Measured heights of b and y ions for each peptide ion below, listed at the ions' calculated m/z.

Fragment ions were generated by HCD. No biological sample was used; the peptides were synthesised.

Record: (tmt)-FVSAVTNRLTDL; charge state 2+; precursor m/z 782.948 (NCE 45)
(132.102,40) "y1";
(247.129,50) "y2";
(377.239,1000) "b1";
(476.307,330) "b2";
(552.822,80) "b8²⁺";
(563.339,460) "b3";
(617.362,80) "y5";
(634.376,780) "b4";
(717.401,70) "b11²⁺";
(733.445,420) "b5";
(834.492,100) "b6";
(948.535,120) "b7";
(1002.558,40) "y9";
(1089.590,110) "y10";
(1188.658,50) "y11"

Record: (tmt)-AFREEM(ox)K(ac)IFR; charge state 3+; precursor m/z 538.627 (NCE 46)
(175.119,1000) "y1";
(301.207,560) "b1";
(302.692,270) "b3²⁺";
(303.192,150) "y4²⁺";
(322.187,450) "y2";
(431.735,290) "b5²⁺";
(435.271,380) "y3";
(448.276,320) "b2";
(605.377,340) "y4"

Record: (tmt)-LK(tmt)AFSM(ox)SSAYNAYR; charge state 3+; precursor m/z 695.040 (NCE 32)
(175.119,1000) "y1";
(338.182,83) "y2";
(343.254,250) "b1";
(350.760,333) "b2²⁺";
(386.278,583) "b3²⁺";
(409.219,83) "y3";
(459.812,1000) "b4²⁺";
(503.328,833) "b5²⁺";
(523.262,83) "y4";
(576.846,333) "b6²⁺";
(620.362,167) "b7²⁺";
(663.878,167) "b8²⁺";
(686.326,250) "y5";
(699.397,500) "b9²⁺";
(757.363,333) "y6";
(780.928,333) "b10²⁺";
(837.950,417) "b11²⁺";
(844.395,583) "y7";
(870.932,167) "y13²⁺";
(873.468,667) "b12²⁺";
(955.000,250) "b13²⁺";
(1078.462,83) "y9";
(1165.494,250) "y10"

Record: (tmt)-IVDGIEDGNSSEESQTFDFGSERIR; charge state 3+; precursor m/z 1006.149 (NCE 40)
(175.119,500) "y1";
(222.656,70) "y3²⁺";
(288.203,140) "y2";
(343.254,640) "b1";
(359.204,110) "y6²⁺";
(432.738,1000) "y7²⁺";
(442.323,260) "b2";
(444.304,120) "y3";
(557.350,650) "b3";
(614.371,570) "b4";
(717.400,70) "y6";
(721.855,120) "y12²⁺";
(727.455,540) "b5";
(786.376,70) "y13²⁺";
(856.498,470) "b6";
(864.469,580) "y7";
(971.525,370) "b7";
(979.496,60) "y8";
(1023.462,340) "y18²⁺";
(1028.546,170) "b8";
(1142.589,150) "b9";
(1227.612,80) "y10";
(1230.549,190) "y22²⁺"

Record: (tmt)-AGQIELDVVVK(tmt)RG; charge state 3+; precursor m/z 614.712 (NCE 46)
(232.140,125) "y2";
(301.207,250) "b1";
(358.229,250) "b2";
(443.805,625) "y6²⁺";
(486.287,1000) "b3";
(599.371,375) "b4";
(688.467,62) "y4";
(728.414,375) "b5";
(787.535,62) "y5";
(886.604,125) "y6";
(956.525,312) "b7";
(1001.630,62) "y7";
(1243.757,62) "y9"

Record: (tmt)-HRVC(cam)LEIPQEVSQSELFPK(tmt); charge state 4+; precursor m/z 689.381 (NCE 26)
(237.168,140) "y2²⁺";
(310.702,40) "y3²⁺";
(376.276,200) "y1";
(448.260,10) "b5²⁺";
(454.922,20) "b9³⁺";
(473.328,1000) "y2";
(497.936,70) "b10³⁺";
(512.782,80) "b6²⁺";
(530.959,40) "b11³⁺";
(559.970,60) "b12³⁺";
(569.324,290) "b7²⁺";
(617.850,40) "b8²⁺";
(620.397,270) "y3";
(631.667,50) "b14³⁺";
(681.879,160) "b9²⁺";
(733.481,110) "y4";
(746.401,620) "b10²⁺";
(782.429,20) "b4";
(795.935,370) "b11²⁺";
(839.451,120) "b12²⁺";
(862.524,50) "y5";
(903.480,70) "b13²⁺";
(946.996,30) "b14²⁺";
(949.556,50) "y6";
(1011.517,260) "b15²⁺";
(1024.556,40) "b6";
(1068.059,110) "b16²⁺";
(1137.640,110) "b7";
(1141.594,20) "b17²⁺";
(1164.646,10) "y8"

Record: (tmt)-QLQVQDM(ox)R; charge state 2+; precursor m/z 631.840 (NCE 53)
(175.119,493) "y1";
(322.154,70) "y2";
(358.229,1000) "b1";
(471.313,451) "b2";
(599.371,423) "b3";
(698.440,70) "b4";
(826.498,28) "b5"

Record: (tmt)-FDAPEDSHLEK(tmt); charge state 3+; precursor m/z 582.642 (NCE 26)
(376.276,240) "y1";
(377.239,21) "b1";
(378.234,365) "y4²⁺";
(421.750,1000) "y5²⁺";
(479.264,146) "y6²⁺";
(492.266,208) "b2";
(505.318,906) "y2";
(563.303,156) "b3";
(564.762,854) "b8²⁺";
(592.311,73) "y8²⁺";
(618.402,844) "y3";
(621.304,385) "b9²⁺";
(627.830,240) "y9²⁺";
(685.344,42) "y10²⁺";
(685.825,167) "b10²⁺";
(755.461,42) "y4";
(789.398,73) "b5";
(842.493,10) "y5";
(904.425,448) "b6";
(991.457,281) "b7";
(1128.516,10) "b8"

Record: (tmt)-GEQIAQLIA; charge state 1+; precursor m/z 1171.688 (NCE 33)
(287.192,50) "b1";
(416.234,240) "b2";
(544.293,730) "b3";
(657.377,660) "b4";
(728.414,640) "b5";
(856.473,1000) "b6";
(969.557,630) "b7";
(1082.641,270) "b8"

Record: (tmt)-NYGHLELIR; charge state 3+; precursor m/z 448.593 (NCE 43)
(175.119,509) "y1";
(288.203,94) "y2";
(344.213,830) "b1";
(351.182,132) "b4²⁺";
(401.287,226) "y3";
(472.245,19) "b6²⁺";
(507.276,547) "b2";
(530.330,321) "y4";
(564.298,1000) "b3";
(643.414,283) "y5";
(701.357,76) "b4";
(780.473,19) "y6";
(837.494,38) "y7"

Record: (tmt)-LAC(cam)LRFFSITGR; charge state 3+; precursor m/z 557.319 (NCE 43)
(175.119,1000) "y1";
(232.140,100) "y2";
(333.188,160) "y3";
(343.254,450) "b1";
(414.291,270) "b2";
(422.257,160) "b5²⁺";
(446.272,140) "y4";
(492.275,30) "y8²⁺";
(495.791,50) "b6²⁺";
(533.304,360) "y5";
(548.817,30) "y9²⁺";
(569.326,110) "b7²⁺";
(574.322,430) "b3";
(612.842,360) "b8²⁺";
(628.832,20) "y10²⁺";
(664.351,140) "y11²⁺";
(669.384,90) "b9²⁺";
(680.373,320) "y6";
(719.908,40) "b10²⁺";
(748.418,100) "b11²⁺";
(827.441,300) "y7"